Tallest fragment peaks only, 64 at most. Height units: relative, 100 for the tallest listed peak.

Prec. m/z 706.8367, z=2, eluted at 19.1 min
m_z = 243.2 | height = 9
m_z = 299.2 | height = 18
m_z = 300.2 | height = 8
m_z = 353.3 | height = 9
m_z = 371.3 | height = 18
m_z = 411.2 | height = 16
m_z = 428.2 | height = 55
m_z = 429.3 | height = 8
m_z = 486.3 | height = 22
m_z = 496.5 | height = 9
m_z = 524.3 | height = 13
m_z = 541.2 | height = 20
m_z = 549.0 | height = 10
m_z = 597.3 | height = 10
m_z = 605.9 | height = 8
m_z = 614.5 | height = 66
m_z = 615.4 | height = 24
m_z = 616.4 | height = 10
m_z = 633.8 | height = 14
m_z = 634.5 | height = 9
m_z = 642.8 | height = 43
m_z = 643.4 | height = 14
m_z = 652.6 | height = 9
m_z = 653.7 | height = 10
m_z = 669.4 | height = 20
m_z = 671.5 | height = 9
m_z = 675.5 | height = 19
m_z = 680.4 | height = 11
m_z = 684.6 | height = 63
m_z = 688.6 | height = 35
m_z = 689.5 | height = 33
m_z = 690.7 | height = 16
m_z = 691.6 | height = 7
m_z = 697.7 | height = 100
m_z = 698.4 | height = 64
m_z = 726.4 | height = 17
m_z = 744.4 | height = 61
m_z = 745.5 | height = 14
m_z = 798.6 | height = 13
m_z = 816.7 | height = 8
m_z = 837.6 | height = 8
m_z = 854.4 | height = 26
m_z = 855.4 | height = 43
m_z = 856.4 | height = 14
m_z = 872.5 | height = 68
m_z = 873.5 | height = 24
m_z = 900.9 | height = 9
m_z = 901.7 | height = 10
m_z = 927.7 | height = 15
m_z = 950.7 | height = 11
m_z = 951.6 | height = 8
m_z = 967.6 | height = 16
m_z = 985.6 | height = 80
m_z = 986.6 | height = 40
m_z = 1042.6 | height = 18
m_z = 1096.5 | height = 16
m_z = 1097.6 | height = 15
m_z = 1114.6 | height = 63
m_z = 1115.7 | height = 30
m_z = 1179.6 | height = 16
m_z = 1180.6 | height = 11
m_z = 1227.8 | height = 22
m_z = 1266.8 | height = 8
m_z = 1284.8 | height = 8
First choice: [+57.0215]-AGLELQEEDHSK, probable
PTMs: carbamidomethylation on the N-terminus; Chemical formula: C58H93N17O24; Bond coverage: 10 of 11; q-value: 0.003; From protein: Protein AroA(G) (aroA, P39912); Position in protein: 81-92; Organism: Bacillus subtilis; Residues whose order the peaks leave open: S11-K12
Marked peaks: b3 299.2, y3-H2O 353.3, y3 371.3, b4 428.2, b4 isotope 429.3, y4 486.3, b5 541.2, y5-H2O 597.3, y10++ 614.5, y5 615.4, y5 isotope 616.4, b11++ or y11-H2O++ 633.8, y11++ 642.8, b6 669.4, parent-H2O++ 697.7, y6-H2O 726.4, y6 744.4, y6 isotope 745.5, b7 798.6, y7-H2O 854.4, y7-NH3 855.4, y7-NH3 isotope 856.4, y7 872.5, y7 isotope 873.5, b8 927.7, y8-H2O 967.6, y8 985.6, y8 isotope 986.6, b9 1042.6, y9-H2O 1096.5, y9 1114.6, y9 isotope 1115.7, b10 1179.6, b10 isotope 1180.6, y11 1284.8

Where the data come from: The sample material stems from Bacillus subtilis subsp. subtilis str. 168. The sample: strain: 168 trp+; material: cells (intracellular proteins); extract: Lys-C digest; method: LTQ Orbitrap Elite, CID. Dissociation method: CID. Fragments were measured at unit resolution, so match them within 0.5 m/z.